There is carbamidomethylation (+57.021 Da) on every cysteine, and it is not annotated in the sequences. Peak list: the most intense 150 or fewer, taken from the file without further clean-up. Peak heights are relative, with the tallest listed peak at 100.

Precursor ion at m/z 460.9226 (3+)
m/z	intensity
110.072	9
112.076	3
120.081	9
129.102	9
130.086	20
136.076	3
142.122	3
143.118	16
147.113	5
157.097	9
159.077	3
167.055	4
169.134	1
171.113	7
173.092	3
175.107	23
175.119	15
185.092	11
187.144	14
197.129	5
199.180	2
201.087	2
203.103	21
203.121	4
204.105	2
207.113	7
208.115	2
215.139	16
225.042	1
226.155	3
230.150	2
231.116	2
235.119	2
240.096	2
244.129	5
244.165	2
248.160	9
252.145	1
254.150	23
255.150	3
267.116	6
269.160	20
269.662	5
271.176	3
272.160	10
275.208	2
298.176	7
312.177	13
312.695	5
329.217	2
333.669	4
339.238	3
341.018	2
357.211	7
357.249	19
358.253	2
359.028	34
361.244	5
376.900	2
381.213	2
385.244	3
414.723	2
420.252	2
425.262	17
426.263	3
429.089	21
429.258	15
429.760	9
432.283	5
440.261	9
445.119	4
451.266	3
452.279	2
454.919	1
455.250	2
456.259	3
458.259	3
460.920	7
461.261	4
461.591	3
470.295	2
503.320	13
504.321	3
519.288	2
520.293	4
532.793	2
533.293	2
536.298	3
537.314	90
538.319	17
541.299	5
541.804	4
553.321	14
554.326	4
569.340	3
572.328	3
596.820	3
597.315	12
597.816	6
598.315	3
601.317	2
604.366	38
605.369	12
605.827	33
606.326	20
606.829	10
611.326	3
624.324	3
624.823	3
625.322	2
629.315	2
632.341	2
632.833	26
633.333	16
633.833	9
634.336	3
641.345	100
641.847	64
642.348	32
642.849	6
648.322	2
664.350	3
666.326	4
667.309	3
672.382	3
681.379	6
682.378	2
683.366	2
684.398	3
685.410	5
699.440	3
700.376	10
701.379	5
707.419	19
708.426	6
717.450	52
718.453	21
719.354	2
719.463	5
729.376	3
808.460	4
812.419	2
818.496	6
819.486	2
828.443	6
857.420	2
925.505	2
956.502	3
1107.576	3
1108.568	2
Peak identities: 175.119: y1 +R | 312.177: y2 +H | 425.262: y3 +L | 553.321: y4 +Q | 681.379: y5 +Q | 812.419: y6 +M | 925.505: y7 +L | 605.827: y9^2+ +ER | 641.345: y10^2+ +A | 171.113: b2 +VA | 456.259: b4 +ER | 569.340: b5 +L | 700.376: b6 +M | 828.443: b7 +Q | 414.723: b7^2+ | 956.502: b8 +Q | 536.298: y4-17 | 664.350: y5-17 | 532.793: y8-17^2+ | 596.820: y9-18^2+ | 597.315: y9-17^2+ | 632.341: y10-18^2+ | 632.833: y10-17^2+ | 143.118: a2 | 272.160: a3 | 672.382: a6 | 454.919: parent-18^3+ | 455.250: parent-17^3+ | 460.920: parent^3+ | 110.072: imm H | 426.263: y3 iso1 | 533.293: y8-17^2+ iso1 | 554.326: y4 iso1 | 597.816: y9-17^2+ iso1 | 598.315: y9-17^2+ iso2 | 606.326: y9^2+ iso1 | 606.829: y9^2+ iso2 | 633.333: y10-17^2+ iso1 | 633.833: y10-17^2+ iso2 | 634.336: y10-17^2+ iso3 | 641.847: y10^2+ iso1 | 642.348: y10^2+ iso2 | 642.849: y10^2+ iso3 | 682.378: y5 iso1 | 701.379: b6 iso1
Peptide matches:
* VAERLMQQLHR (prob. 0.99)
Modifications: none
Matched intensity: 39%
Source protein: Mucin-20 (MUC20, Q8N307)
Neutral mass: 1379.746 Da

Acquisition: The sample comes from Homo sapiens. Proteins were cut into peptides with trypsin. Precursor fragmentation: HCD.